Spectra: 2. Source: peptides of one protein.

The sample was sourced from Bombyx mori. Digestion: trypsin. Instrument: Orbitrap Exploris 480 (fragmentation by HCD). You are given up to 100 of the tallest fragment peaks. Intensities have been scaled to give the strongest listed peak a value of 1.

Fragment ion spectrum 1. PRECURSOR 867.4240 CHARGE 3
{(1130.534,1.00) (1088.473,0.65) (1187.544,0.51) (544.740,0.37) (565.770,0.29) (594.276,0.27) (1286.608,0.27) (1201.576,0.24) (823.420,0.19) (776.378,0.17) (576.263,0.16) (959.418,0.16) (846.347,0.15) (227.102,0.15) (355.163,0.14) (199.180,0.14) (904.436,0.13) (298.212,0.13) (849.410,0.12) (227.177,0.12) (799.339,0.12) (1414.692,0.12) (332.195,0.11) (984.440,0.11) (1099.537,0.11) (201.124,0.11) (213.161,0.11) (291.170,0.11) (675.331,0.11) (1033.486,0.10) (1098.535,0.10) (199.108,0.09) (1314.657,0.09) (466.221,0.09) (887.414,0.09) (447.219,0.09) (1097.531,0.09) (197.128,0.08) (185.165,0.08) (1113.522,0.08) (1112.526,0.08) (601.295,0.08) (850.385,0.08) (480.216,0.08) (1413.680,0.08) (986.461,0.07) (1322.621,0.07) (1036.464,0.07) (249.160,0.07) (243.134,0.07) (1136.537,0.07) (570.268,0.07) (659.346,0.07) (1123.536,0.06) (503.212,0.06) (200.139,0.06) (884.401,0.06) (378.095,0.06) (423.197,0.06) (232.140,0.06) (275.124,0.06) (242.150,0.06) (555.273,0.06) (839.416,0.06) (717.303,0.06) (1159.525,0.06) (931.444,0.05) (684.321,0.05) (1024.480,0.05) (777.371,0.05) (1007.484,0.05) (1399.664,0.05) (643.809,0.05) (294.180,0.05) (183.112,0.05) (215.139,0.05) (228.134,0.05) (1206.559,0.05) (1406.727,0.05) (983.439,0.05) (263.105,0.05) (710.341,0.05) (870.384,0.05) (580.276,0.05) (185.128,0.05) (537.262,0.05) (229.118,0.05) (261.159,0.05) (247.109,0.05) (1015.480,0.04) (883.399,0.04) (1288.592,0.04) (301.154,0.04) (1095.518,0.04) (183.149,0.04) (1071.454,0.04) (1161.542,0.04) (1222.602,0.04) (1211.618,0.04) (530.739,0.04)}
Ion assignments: 332.195 = y_3, 447.219 = y_4, 576.263 = y_5, 675.331 = y_6, 776.378 = y_7, 904.436 = y_8, 1033.486 = y_9, 1130.534 = y_10, 565.770 = y_10^2, 1201.576 = y_11, 601.295 = y_11^2, 1314.657 = y_12, 229.118 = b_2, 423.197 = b_4, 570.268 = b_5, 717.303 = b_6, 846.347 = b_7, 480.216 = b_8^2, 1088.473 = b_9, 544.740 = b_9^2, 1187.544 = b_10, 594.276 = b_10^2, 1286.608 = b_11, 643.809 = b_11^2, 887.414 = y_8-NH3, 1015.480 = y_9-H2O, 1112.526 = y_10-H2O, 1007.484 = y_18-NH3^2, 1024.480 = b_9-CH4SO, 1123.536 = b_10-CH4SO, 1406.727 = b_13-CH4SO, 201.124 = a_2, 185.128 = int(LA), 185.165 = int(VL-CO), 199.108 = int(PE-CO), 213.161 = int(VL), 215.139 = int(EL-CO), 227.102 = int(PE), 243.134 = int(EL), 355.163 = int(PEQ), 684.321 = int(PEQTVE), 1113.522 = y_10-H2O+i
Potential peptides:
1. DLGHFM[Oxidation]ELEVVLAPEQTVEDGQK - almost certain, 99%

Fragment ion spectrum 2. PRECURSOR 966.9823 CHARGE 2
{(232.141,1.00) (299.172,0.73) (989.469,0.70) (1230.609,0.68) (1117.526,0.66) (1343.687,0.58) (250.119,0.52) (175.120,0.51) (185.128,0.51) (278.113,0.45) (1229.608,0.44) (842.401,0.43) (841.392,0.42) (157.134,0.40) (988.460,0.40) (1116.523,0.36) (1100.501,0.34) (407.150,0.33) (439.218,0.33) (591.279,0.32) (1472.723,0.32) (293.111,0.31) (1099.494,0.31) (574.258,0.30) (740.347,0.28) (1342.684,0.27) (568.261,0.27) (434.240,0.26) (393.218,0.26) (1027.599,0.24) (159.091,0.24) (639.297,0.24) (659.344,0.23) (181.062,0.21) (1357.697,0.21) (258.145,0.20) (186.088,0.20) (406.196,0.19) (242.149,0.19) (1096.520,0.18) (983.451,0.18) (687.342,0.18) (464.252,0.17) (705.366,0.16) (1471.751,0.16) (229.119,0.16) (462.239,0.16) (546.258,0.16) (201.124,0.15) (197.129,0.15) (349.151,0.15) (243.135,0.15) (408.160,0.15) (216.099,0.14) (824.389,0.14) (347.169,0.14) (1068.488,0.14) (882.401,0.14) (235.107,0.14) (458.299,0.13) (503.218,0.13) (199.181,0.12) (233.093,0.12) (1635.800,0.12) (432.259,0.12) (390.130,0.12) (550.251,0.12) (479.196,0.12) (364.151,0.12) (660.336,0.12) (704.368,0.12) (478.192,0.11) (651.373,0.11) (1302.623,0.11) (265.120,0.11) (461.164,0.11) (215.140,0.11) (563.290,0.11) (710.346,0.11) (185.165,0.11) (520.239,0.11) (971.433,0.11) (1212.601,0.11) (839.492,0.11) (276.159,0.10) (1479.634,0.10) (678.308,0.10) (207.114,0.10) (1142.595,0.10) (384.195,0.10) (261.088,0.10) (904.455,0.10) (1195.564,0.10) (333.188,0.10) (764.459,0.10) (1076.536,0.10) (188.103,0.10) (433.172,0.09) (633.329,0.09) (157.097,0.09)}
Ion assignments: 276.159 = y_2, 439.218 = y_3, 568.261 = y_4, 639.297 = y_5, 740.347 = y_6, 841.392 = y_7, 988.460 = y_8, 1116.523 = y_9, 1229.608 = y_10, 1342.684 = y_11, 1471.751 = y_12, 185.128 = b_2, 299.172 = b_3, 462.239 = b_4, 591.279 = b_5, 704.368 = b_6, 258.145 = y_2-H2O, 550.251 = y_4-H2O, 971.433 = y_8-NH3, 1099.494 = y_9-NH3, 1212.601 = y_10-NH3, 574.258 = b_5-NH3, 687.342 = b_6-NH3, 157.134 = a_2, 434.240 = a_4, 349.151 = int(ANY), 364.151 = int(AEY), 406.196 = int(YEL), 478.192 = int(ANYE), 520.239 = int(NYEL), 842.401 = y_7+i, 1100.501 = y_9-NH3+i
Potential peptides:
1. LANYELLQFTTAEYEK - almost certain, 99%

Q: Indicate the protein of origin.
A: Adenylate cyclase (692922, Q2F5T9).

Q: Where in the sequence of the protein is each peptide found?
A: LANYELLQFTTAEYEK (70-85), DLGHFMELEVVLAPEQTVEDGQK (124-146).

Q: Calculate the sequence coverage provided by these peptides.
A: Coverage by residue: 39 of 174 (22%).